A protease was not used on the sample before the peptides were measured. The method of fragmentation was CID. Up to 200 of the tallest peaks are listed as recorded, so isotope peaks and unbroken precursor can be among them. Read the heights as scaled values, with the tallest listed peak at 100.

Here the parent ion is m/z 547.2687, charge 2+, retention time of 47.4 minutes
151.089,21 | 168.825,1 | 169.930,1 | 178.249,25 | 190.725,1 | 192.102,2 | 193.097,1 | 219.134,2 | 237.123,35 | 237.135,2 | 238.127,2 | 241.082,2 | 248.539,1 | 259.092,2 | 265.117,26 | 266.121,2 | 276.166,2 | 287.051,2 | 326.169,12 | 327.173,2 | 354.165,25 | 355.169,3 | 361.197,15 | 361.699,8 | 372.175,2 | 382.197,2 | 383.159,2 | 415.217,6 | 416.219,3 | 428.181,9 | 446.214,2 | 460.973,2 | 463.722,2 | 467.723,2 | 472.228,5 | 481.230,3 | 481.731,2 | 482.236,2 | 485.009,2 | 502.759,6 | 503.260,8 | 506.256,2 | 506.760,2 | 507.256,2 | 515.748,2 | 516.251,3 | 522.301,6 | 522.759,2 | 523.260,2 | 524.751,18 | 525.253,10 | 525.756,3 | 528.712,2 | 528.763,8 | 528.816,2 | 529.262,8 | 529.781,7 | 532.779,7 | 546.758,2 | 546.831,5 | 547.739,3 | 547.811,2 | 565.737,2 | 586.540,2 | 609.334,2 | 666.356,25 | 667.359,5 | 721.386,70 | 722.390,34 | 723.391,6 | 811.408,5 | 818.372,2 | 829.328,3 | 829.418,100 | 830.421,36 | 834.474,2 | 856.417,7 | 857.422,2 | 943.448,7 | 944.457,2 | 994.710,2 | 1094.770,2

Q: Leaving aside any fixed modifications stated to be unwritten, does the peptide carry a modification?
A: Modifications to report: none.

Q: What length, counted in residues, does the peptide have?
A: 9 residues in total.

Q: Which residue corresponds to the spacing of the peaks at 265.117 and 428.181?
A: Delta = 163.064; match: tyrosine (Y) (residue mass 163.063).

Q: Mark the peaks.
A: a2 = 237.12; a2 isotope = 238.13; b2 = 265.12; b2 isotope = 266.12; y2 = 276.17; y7 2+ = 415.22; b3 = 428.18; y4 = 522.30; y5 = 609.33; y6 = 666.36; y6 isotope = 667.36; y7-H2O = 811.41; b7 = 818.37; y7 = 829.42; y7 isotope = 830.42

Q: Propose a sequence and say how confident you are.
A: TYYGSFVTR
Est. probability: 99%